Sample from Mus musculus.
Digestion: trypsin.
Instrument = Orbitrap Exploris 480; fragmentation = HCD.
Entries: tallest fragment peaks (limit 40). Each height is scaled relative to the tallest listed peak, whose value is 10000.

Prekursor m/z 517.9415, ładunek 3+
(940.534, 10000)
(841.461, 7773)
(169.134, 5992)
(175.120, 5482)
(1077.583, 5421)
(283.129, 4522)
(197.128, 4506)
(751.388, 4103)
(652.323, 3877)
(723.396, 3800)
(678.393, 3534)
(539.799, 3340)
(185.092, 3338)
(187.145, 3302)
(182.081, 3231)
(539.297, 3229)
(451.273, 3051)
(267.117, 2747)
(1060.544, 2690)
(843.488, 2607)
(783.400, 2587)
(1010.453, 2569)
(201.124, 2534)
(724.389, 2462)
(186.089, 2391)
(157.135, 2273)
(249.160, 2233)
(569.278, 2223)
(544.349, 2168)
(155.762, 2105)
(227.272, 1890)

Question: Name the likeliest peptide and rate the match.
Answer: AANAFHVYQVYIR - 99%

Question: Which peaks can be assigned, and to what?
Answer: y1 175.120, y3 451.273, y8 2+ 539.297, y8 2+ iso1 539.799, y5 678.393, y6 841.461, y7 940.534, y8-NH3 1060.544, y8 1077.583

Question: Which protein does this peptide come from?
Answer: Sorting nexin-29 (Snx29, Q9D3S3), residues 674 to 686.

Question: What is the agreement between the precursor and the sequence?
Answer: The error is +2.1 ppm, given a calculated m/z of 517.9404.

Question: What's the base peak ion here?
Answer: m/z 940.534 corresponds to y7, i.e. the last 7 residues (VYQVYIR), charge 1+.

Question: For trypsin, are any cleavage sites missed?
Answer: Zero missed sites.